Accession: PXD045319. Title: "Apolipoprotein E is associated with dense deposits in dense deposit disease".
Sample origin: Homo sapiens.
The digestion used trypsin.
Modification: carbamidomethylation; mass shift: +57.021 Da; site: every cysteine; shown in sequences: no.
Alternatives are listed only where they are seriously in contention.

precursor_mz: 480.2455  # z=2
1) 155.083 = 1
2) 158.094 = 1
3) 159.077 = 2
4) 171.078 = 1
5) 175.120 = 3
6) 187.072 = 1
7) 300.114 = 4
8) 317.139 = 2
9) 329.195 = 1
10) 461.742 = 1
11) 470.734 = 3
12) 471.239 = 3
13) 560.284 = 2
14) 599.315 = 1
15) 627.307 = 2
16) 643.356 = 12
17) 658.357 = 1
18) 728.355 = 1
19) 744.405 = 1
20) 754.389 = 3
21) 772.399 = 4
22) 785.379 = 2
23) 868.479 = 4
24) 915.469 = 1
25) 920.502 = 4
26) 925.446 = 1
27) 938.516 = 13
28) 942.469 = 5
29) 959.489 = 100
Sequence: CRPNVTGR
ID confidence: very high, 98%
Mods: only the fixed ones; Theoretical neutral mass: 958.4767 Da; Intensity explained: 73%; Precursor neutral mass: 958.476 Da; Stretches of unproven order: C1-R2, P3-V5
Assigned peaks: [(959.49, "p"), (643.36, "y(6)"), (300.11, "b(2)-17"), (175.12, "y(1)"), (471.24, "p-18^2+"), (317.14, "b(2)"), (785.38, "b(7)"), (627.31, "b(5)"), (599.32, "a(5)"), (158.09, "y(1)-17"), (728.36, "b(6)")]